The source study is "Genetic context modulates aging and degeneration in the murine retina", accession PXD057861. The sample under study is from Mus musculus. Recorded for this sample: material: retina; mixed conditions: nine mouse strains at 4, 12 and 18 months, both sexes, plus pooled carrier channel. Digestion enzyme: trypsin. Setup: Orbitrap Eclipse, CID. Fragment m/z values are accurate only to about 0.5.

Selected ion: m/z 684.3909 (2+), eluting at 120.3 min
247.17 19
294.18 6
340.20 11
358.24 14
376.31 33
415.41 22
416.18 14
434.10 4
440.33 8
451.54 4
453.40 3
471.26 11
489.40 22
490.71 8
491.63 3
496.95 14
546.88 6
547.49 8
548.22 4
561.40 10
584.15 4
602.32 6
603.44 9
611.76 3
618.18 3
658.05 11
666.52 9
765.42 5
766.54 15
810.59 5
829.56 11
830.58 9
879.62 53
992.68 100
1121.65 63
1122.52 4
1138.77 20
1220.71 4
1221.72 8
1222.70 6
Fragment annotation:
247.17  y_2
358.24  y_3-H2O
376.31  y_3 or b_1
471.26  b_2-H2O
489.40  b_2
602.32  b_3
766.54  y_6
829.56  b_5
879.62  y_7
992.68  y_8 or b_6
1121.65  b_7
1122.52  b_7+i
1220.71  b_8
Top candidate: [TMTpro]-ALIVQYEVE
Confidence: 99%
Mods: a TMTpro tag on the N-terminus | Formula: C57[13C]7H103N11[15N]2O19 | Mass error: +0.3 ppm | Matched intensity: 62% | Bond coverage: 5 of 8 | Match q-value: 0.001 | Termini: one end was not made by the enzyme